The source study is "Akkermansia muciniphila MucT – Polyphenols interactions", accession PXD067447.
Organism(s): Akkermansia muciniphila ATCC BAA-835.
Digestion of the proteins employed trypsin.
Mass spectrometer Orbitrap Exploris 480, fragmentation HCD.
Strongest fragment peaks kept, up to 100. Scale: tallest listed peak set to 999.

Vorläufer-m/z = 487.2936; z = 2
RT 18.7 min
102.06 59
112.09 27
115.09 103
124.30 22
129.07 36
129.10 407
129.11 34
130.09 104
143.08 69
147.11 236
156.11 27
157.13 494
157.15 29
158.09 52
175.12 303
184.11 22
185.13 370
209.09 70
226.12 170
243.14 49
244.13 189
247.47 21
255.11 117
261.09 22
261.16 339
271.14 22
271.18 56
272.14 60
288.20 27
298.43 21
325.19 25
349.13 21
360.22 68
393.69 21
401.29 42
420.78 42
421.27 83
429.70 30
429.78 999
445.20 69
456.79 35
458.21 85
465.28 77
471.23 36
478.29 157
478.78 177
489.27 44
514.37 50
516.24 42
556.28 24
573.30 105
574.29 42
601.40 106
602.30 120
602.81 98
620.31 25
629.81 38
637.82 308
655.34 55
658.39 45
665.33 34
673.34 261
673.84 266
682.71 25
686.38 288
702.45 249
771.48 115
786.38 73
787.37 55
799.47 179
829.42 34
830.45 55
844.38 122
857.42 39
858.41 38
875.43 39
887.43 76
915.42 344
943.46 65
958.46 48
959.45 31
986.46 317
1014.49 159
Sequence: DRTSLLIR (99%)
PTMs: none; Calculated monoisotopic mass: 972.5716 Da; Cleavages seen: 7 of 7; From protein: Bifunctional chorismate mutase/prephenate dehydratase (Amuc_0009, B2UL67)
Fragment assignments:
y7^2+ 429.78
y1 175.12
b6 686.38
y6 702.45
b7 799.47
p-NH3^2+ 478.78
p-H2O^2+ 478.29
b2-NH3 255.11
y5 601.40
b5 573.30
y7-NH3^2+ 421.27
b2 272.14
y2-NH3 271.18
y1-NH3 158.09
y4 514.37
a6 658.39
y7-H2O^2+ 420.78
y3 401.29
R immonium 129.11
y2 288.20
R-NH3 immonium 112.09
b5-NH3 556.28
Likely also present: IAAGCGRPLMEVNK (3+), giving y1 147.11, b2 185.13, y2 261.16, y3 360.22, y4 489.27, y5 620.31, y7 830.45